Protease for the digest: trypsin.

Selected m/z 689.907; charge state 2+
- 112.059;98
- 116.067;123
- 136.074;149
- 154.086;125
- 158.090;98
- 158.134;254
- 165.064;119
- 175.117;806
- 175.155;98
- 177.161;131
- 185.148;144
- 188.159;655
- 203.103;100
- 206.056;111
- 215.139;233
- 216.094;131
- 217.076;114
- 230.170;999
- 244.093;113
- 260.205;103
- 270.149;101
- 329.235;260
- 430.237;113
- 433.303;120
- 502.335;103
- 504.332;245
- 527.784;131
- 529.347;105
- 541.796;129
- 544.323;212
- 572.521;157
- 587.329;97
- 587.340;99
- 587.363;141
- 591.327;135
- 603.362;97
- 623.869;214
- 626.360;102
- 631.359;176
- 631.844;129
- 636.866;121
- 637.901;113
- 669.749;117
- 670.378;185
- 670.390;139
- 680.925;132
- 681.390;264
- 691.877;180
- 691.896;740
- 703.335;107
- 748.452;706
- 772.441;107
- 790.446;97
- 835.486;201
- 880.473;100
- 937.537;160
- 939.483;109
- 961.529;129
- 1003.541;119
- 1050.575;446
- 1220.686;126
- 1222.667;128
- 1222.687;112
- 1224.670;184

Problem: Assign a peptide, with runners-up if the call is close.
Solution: [TMT6plex]-VNTSPFAGK[TMT6plex]
Confidence: high, 99%
Could also be: none close

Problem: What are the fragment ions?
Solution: 504.332 [y3], 748.452 [y5], 835.486 [y6], 1050.575 [y8], 329.235 [b1], 544.323 [b3], 631.359 [b4], 1003.541 [b8], 603.362 [a4], 681.390 [precursor-NH3++], 230.170 [intact tag]

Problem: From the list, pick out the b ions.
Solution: b1, b3, b4 and b8.